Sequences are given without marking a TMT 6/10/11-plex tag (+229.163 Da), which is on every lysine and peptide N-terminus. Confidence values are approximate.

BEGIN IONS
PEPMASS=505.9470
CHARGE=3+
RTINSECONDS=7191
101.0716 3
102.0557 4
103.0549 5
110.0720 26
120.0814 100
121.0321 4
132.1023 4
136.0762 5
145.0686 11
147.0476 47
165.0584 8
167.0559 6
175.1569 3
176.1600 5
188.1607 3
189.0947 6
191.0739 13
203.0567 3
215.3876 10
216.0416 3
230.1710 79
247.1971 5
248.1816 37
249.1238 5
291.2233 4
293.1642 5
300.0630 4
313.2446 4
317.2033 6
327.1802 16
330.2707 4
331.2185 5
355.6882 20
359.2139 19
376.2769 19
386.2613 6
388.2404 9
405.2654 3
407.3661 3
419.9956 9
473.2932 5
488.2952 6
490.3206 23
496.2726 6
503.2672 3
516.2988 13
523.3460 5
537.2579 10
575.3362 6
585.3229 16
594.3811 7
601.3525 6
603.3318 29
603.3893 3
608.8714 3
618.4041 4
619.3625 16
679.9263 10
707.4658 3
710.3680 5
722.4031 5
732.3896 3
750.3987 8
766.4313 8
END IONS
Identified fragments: 376.2769 is y1, 490.3206 is y2, 619.3625 is y3, 766.4313 is y4, 317.2033 is b1, 388.2404 is b2, 516.2988 is b3, 603.3318 is b4, 750.3987 is b5, 473.2932 is y2-NH3, 601.3525 is y3-H2O, 585.3229 is b4-H2O, 732.3896 is b5-H2O, 575.3362 is a4, 722.4031 is a5, 101.0716 is Imm-Q, 102.0557 is Imm-E, 120.0814 is Imm-F, 230.1710 is cleaved tag
Assignment: SAQSFFENK (99%)
Modifications: only the fixed ones; Monoisotopic mass: 1514.8135 Da; Bond coverage: 8 of 8; Taxon: Homo sapiens; Measured neutral mass: 1514.819 Da; Termini: one end was not made by the enzyme; Stretches of unproven order: none

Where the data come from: The sample derives from Homo sapiens. Cleavage enzyme: trypsin. Note that the data were acquired on Q Exactive HF with HCD fragmentation.